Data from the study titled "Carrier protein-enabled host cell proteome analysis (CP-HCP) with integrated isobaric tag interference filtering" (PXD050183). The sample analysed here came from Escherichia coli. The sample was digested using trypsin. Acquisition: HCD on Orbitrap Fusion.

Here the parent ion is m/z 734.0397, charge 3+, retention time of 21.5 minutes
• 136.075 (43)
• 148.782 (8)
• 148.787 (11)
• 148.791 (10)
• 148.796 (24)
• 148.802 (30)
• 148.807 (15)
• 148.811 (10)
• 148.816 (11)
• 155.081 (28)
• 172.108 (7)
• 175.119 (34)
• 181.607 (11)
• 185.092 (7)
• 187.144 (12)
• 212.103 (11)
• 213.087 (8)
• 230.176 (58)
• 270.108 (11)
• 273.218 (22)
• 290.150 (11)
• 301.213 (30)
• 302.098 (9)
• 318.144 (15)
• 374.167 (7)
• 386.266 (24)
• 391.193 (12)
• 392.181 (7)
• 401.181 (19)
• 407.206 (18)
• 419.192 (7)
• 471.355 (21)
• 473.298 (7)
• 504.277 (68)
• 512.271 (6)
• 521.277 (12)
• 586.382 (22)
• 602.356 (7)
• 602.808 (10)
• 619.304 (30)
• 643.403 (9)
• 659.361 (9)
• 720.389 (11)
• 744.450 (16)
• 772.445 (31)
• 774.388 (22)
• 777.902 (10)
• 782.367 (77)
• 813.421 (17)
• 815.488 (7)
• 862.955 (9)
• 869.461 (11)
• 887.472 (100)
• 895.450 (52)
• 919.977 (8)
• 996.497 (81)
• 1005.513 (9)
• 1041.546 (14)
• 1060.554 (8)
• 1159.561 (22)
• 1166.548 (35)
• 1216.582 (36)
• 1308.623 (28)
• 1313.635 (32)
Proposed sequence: LK[+229.1629]DGEDPGYTLYDLSER - 0.99
Modified residues: a TMT 6/10/11-plex tag on K2 | Chemical formula: C94[13C]4H151N22[15N]O34 | Calculated monoisotopic mass: 2199.0898 Da | Precursor mass error: +3.4 ppm | Bond coverage: 14 of 16 | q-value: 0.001 | Protein: Glutamate decarboxylase beta (gadB, P69911) | Location: 382-398 | Species: Escherichia coli
Fragment matches: 175.12 y1 | 391.19 y3 | 504.28 y4 | 619.30 y5 | 782.37 y6 | 895.45 y7 | 996.50 y8 | 1159.56 y9 | 1216.58 y10 | 1313.64 y11 | 471.36 b2 | 586.38 b3 | 643.40 b4 | 772.45 b5 | 887.47 b6 | 1041.55 b8 | 521.28 b8^2 | 602.81 b9^2 | 374.17 y3-NH3 | 869.46 b6-H2O | 512.27 b8-H2O^2 | 155.08 int PG | 185.09 int DP-CO | 213.09 int DP | 270.11 int DPG | 302.10 int DGE | 318.14 int PGY | 392.18 int LYD | 419.19 int PGYT | 136.08 immonium Y